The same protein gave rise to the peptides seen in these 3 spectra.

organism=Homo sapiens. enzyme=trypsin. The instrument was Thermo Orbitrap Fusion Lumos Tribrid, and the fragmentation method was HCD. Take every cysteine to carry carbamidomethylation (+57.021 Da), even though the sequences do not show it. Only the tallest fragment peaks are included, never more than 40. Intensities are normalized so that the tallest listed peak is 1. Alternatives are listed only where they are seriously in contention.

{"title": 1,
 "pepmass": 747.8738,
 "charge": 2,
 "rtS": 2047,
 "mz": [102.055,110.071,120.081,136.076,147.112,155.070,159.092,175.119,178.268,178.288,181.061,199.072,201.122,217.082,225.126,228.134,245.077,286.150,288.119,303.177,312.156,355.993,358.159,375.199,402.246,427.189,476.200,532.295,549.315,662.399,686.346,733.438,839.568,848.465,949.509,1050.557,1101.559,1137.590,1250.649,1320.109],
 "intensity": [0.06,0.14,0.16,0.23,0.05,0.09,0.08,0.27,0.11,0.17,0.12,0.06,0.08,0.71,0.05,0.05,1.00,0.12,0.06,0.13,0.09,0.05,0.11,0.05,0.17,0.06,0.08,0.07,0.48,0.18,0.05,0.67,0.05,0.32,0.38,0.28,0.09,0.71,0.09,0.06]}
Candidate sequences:
- DEISTTDAIFVQR	secure
Peak labels:
102.06 → imm(E)
120.08 → imm(F)
175.12 → y1
201.12 → int(IS)
217.08 → a2
228.13 → int(VQ)
245.08 → b2
286.15 → y2-NH3
288.12 → int(TDA)
303.18 → y2
358.16 → b3
375.20 → int(FVQ)
402.25 → y3
549.32 → y4
662.40 → y5
733.44 → y6
848.47 → y7
949.51 → y8
1050.56 → y9
1137.59 → y10

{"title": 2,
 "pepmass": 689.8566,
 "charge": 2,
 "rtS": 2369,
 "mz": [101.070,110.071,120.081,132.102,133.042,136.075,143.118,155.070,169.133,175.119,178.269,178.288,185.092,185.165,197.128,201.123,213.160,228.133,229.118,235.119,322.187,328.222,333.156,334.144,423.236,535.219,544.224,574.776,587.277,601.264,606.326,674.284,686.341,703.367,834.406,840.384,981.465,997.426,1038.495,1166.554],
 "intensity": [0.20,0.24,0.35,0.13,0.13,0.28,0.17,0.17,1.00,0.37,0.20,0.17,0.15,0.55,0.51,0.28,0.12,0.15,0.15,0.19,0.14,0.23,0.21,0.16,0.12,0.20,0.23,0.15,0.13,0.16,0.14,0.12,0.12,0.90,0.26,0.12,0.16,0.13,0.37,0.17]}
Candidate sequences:
- LVQGFMPHFFR	secure
Peak labels:
101.07 → imm(Q)
110.07 → imm(H)
120.08 → imm(F)
175.12 → y1
185.17 → a2
213.16 → b2
322.19 → y2
333.16 → int(QGF)
686.34 → y5-NH3
703.37 → y5
834.41 → y6
981.47 → y7
1038.50 → y8
1166.55 → y9

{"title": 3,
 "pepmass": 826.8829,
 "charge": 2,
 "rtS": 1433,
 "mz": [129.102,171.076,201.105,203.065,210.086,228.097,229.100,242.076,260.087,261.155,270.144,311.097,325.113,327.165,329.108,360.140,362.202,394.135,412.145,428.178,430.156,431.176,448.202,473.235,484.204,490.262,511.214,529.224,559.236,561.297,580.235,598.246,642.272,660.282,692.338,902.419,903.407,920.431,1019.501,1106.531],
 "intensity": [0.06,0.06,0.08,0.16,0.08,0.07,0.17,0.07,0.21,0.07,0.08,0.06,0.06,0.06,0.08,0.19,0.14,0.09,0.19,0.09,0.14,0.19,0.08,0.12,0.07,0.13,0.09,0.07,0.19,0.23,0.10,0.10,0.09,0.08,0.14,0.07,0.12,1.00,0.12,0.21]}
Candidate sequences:
- SDGSTVSVPMMAQTNK	secure
Peak labels:
129.10 → y1-H2O
201.11 → int(PM-CO)
203.07 → b2
229.10 → int(PM)
242.08 → b3-H2O
260.09 → b3
261.16 → y2
329.11 → b4-H2O
360.14 → int(PMM)
362.20 → y3
430.16 → b5-H2O
431.18 → int(PMMA)
473.24 → y4-NH3
490.26 → y4
529.22 → b6-H2O
559.24 → int(PMMAQ)
561.30 → y5
660.28 → int(PMMAQT)
692.34 → y6
902.42 → y8-H2O
903.41 → y8-NH3
920.43 → y8
1019.50 → y9
1106.53 → y10

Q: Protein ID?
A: Plasminogen activator inhibitor 1 (SERPINE1, P05121).

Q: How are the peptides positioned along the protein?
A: DEISTTDAIFVQR (112-124), LVQGFMPHFFR (128-138), SDGSTVSVPMMAQTNK (215-230).

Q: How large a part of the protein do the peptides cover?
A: Of 402 residues, they cover 40 (10%).